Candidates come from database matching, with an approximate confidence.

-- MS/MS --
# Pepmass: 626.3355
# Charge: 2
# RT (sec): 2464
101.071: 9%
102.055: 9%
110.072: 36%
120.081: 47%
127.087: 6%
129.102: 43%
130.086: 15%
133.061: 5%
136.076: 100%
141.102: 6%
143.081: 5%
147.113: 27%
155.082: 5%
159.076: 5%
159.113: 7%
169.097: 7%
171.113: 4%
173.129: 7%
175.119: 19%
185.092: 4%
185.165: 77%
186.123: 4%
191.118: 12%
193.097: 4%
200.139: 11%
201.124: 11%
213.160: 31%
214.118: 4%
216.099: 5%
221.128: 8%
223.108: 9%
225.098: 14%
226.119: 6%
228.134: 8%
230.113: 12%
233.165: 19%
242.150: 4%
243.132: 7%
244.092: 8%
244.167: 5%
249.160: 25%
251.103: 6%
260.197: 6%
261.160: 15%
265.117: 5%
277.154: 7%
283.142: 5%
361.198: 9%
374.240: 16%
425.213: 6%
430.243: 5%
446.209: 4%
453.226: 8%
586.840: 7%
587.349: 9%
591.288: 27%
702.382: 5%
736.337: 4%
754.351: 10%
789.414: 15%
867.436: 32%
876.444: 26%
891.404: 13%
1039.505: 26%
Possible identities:
* VLYSSDNVNIK (confident, 99%)
Calculated monoisotopic mass: 1250.6507 Da
Precursor error: +4.6 ppm
Backbone bonds with an ion: 8 of 10
Observed mass: 1250.656 Da
Residues whose order the peaks leave open: V1-L2, N7-V8
Peak labels:
ion	m/z
imm Y	136.076
a2	185.165
y1-18	129.102
b2	213.160
y1	147.113
y9	1039.505
y8	876.444
y3	374.240
y1-17	130.086
y7	789.414
y5	587.349
y2	260.197
y6	702.382

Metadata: Material from Drosophila melanogaster was analysed. The proteins had been digested by trypsin. Fragmentation by HCD; spectra measured on Q Exactive.